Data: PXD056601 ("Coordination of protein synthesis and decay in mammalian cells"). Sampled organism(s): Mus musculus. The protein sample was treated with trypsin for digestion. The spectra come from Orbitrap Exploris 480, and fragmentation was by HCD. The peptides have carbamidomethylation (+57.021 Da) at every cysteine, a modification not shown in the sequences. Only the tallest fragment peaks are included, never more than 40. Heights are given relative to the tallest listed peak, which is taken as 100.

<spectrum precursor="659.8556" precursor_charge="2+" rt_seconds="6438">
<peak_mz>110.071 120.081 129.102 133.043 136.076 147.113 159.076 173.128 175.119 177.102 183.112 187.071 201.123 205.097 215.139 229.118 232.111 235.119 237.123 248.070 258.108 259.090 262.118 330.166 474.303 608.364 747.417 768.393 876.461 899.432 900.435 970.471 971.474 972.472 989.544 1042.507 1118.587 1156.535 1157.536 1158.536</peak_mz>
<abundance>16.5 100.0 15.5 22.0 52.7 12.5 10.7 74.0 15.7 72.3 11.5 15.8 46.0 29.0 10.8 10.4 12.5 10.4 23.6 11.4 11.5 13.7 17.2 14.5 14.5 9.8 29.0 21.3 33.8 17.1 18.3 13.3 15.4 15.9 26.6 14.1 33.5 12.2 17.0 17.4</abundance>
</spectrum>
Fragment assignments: {"y1 +R": 175.119, "y4 +SIV": 474.303, "y6 +CL": 747.417, "y7 +E": 876.461, "y8 +L": 989.544, "y9 +E": 1118.587, "b2 +SI": 201.123, "b3 +E": 330.166, "b2-H2O": 183.112, "a2": 173.128, "imm. C(cam)": 133.043}
Candidate: SIELECLSIVR
Probability correct: 99%
PTMs: only the fixed ones
Calculated monoisotopic mass: 1317.6962 Da
Intensity explained: 34%
Bond coverage: 6 of 10
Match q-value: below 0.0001
Source protein: E3 ubiquitin-protein ligase PDZRN3 (Pdzrn3, Q69ZS0)
Observed mass: 1317.697 Da